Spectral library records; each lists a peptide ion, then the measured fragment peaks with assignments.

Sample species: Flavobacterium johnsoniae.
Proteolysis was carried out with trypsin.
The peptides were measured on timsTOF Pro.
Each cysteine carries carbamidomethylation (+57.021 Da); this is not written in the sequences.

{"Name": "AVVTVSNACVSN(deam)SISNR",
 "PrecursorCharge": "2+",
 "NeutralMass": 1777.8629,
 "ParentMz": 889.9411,
 "ms2": [[1782.846,1000],[1778.868,340,"precursor"],[1764.828,275],[760.345,136,"y7-H2O"],[1093.495,130],[768.854,118],[978.476,106],[778.362,102,"y7"],[1222.549,91,"y11"],[452.289,89,"b5-H2O"],[1423.635,86],[877.440,82,"y8"],[951.509,75],[1037.469,73,"y9"],[691.365,73],[842.391,72],[563.302,69],[247.146,68],[806.398,68],[672.341,63],[1194.555,63],[742.410,61,"b8"],[572.292,57],[576.306,54,"y5"],[1405.602,52],[870.439,49],[906.426,49],[1781.843,48],[589.300,46],[1608.735,46,"y15"],[1408.638,43,"y13"],[885.452,43],[475.255,42],[873.912,42],[1109.545,41],[1665.751,41],[753.376,41],[1509.681,40,"y14"],[1308.608,38],[219.148,36],[1537.695,35],[788.361,33],[1541.706,33],[635.353,32],[1092.488,31],[353.219,30,"b4-H2O"],[360.228,29],[881.428,28,"precursor-NH3(2+)"],[724.389,28,"b8-H2O"],[1075.474,27],[1001.493,27,"b10"],[376.201,26,"y3"],[759.860,26],[1444.632,25],[769.369,24],[591.280,24],[674.319,23,"y6-NH3"],[833.881,23],[557.336,23,"b6"],[500.298,22],[1373.600,22],[646.283,21,"y12-H2O(2+)"],[860.894,21],[559.283,21,"y5-NH3"]]}
Posterior probability: 0.95

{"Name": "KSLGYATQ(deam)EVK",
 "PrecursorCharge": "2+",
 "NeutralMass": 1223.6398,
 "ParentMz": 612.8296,
 "ms2": [[1207.630,1000],[375.226,221,"y3"],[1097.555,216],[575.299,210],[307.096,202],[979.485,198,"b9"],[322.176,192],[329.207,185],[1009.514,182,"y9"],[621.366,161],[548.320,159],[614.836,149],[939.517,132],[210.140,131],[547.234,120],[634.291,116],[676.352,116,"y6"],[559.271,113],[566.247,111],[386.238,109,"b4"],[540.263,107,"y10-NH3(2+)"],[446.238,106],[896.443,101,"y8"],[805.421,99],[497.247,99],[652.350,99],[522.220,98],[674.384,97],[504.266,95,"y4"],[852.441,94],[359.158,89],[383.241,84],[587.268,84],[246.185,84,"y2"],[276.170,84],[577.295,82],[810.479,80],[490.242,80,"b9(2+)"],[841.432,79],[532.288,77],[1008.529,77],[691.349,75],[593.350,74],[1010.530,73],[398.163,70],[527.284,65],[633.257,62],[460.218,58],[292.162,56],[328.125,54],[729.331,37],[678.358,36],[863.345,35],[549.310,29,"b5"],[904.459,15],[576.238,15],[744.699,14],[624.711,13],[597.778,13],[495.152,12]]}
Posterior probability: 0.98

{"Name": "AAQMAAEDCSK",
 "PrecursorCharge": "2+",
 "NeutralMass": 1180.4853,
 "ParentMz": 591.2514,
 "ms2": [[780.320,1000,"y7"],[911.364,809,"y8"],[1021.412,288,"y9-H2O"],[638.240,285,"y5"],[709.289,206,"y6"],[640.253,124],[897.371,115],[1022.390,99,"y9-NH3"],[473.227,98,"b5"],[510.204,91],[1008.416,84],[683.278,80],[532.467,79],[582.653,76],[593.250,76],[502.710,73],[674.320,72],[271.131,71],[764.310,69],[733.961,68],[436.194,66],[479.236,65],[497.678,62],[364.713,60],[394.181,60,"y3"],[423.173,58],[624.295,57],[563.782,56],[427.150,55],[926.347,54],[1039.457,51],[557.199,49],[528.601,48],[526.909,46],[232.114,45],[461.251,45],[791.390,41],[747.454,40],[587.283,39],[356.194,39],[735.210,37],[817.409,37],[745.456,37],[628.242,35],[654.750,35],[382.197,34],[509.199,33,"y4"],[386.160,32],[805.335,31],[673.270,31],[645.247,30],[765.331,26],[1035.326,26],[386.260,24],[450.117,23],[621.118,22],[402.170,22],[272.140,19],[1041.438,18],[544.249,18,"b6"],[400.622,13],[457.186,12],[875.353,10]]}
Posterior probability: 0.99